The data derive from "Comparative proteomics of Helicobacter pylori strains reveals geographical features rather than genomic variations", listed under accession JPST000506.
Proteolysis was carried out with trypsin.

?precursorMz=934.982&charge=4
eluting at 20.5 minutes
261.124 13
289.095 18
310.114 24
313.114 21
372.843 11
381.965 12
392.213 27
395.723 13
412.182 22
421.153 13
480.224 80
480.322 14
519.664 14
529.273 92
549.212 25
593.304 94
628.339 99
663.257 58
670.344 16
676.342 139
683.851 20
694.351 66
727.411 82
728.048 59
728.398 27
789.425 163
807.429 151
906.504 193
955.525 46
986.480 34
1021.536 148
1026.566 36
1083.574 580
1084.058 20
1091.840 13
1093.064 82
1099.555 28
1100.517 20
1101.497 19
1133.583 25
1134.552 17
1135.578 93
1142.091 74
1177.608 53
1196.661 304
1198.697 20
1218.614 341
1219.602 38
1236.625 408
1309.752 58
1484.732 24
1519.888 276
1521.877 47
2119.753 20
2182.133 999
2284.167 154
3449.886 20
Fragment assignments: 261.124 int(PY) | 289.095 int(C(+57.02)Q) | 310.114 b2+ | 392.213 y4+ | 421.153 int(PYC(+57.02)) | 480.224 b4+ | 529.273 y5+ | 549.212 int(PYC(+57.02)Q) | 593.304 b5+ | 628.339 y6+ | 663.257 int(PYC(+57.02)QN) | 676.342 b6-H2O+ | 694.351 b6+ | 727.411 y7+ | 728.048 y20+++ | 789.425 b7-H2O+ | 807.429 b7+ | 906.504 b8+ | 955.525 y9+ | 1021.536 b9+ | 1026.566 y10+ | 1083.574 y11+ | 1100.517 b19-H2O++ | 1133.583 y21-NH3++ | 1135.578 b10+ | 1142.091 y21++ | 1177.608 y22++ | 1196.661 y12+ | 1218.614 b11-H2O+ | 1219.602 b11-NH3+ | 1236.625 b11+ | 1309.752 y13+ | 1519.888 y15+ | 2182.133 y20+
Best candidate: (+57.02)-DHGLLTIVDNTFATPYC(+57.02)QNPLLLGADIVVHSGTK (50%); or DH(+57.02)GLLTIVDNTFATPYC(+57.02)QNPLLLGADIVVHSGTK (20%); or something unlisted (30%)